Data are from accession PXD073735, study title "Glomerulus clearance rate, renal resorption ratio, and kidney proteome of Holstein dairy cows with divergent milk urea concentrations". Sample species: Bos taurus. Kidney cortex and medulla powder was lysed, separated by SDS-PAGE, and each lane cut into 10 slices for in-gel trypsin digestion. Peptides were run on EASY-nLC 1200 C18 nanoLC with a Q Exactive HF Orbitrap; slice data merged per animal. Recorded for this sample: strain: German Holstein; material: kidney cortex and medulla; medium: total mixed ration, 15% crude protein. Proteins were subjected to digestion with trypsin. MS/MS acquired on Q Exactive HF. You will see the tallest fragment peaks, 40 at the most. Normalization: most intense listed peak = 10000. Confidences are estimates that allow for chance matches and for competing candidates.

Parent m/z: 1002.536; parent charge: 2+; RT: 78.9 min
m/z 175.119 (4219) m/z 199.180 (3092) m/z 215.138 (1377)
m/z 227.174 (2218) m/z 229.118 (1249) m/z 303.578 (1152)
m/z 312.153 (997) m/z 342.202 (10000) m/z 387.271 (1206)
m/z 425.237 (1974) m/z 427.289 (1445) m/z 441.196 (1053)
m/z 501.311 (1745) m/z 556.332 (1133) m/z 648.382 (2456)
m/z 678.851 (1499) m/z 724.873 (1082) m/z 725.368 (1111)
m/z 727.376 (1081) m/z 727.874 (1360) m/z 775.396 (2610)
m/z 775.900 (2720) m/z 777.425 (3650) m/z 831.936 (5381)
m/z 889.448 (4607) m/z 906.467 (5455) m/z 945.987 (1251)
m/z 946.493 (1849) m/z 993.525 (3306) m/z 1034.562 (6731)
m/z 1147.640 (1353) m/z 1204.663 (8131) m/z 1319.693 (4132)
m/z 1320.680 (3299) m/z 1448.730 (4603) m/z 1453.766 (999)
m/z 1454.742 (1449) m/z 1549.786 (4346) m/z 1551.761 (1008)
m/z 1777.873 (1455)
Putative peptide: LLDLTEDGLKEEFNLVR (high)
Modified residues: none | Theoretical neutral mass: 2003.0575 Da | Organism: Bos taurus | Precursor neutral mass: 2003.057 Da
Assigned peaks: 175.119 is y1; 199.180 is a2; 215.138 is internal-LT; 227.174 is b2; 229.118 is internal-LD; 342.202 is b3; 387.271 is y3; 501.311 is y4; 556.332 is b5; 648.382 is y5; 678.851 is b12^2+; 724.873 is y12^2+; 775.396 is y13^2+; 775.900 is y13^2+ isotope; 777.425 is y6; 831.936 is y14^2+; 889.448 is y15^2+; 906.467 is y7; 945.987 is y16^2+; 946.493 is y16^2+ isotope; 993.525 is prec-18^2+; 1034.562 is y8; 1147.640 is y9; 1204.663 is y10; 1319.693 is y11; 1448.730 is y12; 1549.786 is y13; 1777.873 is y15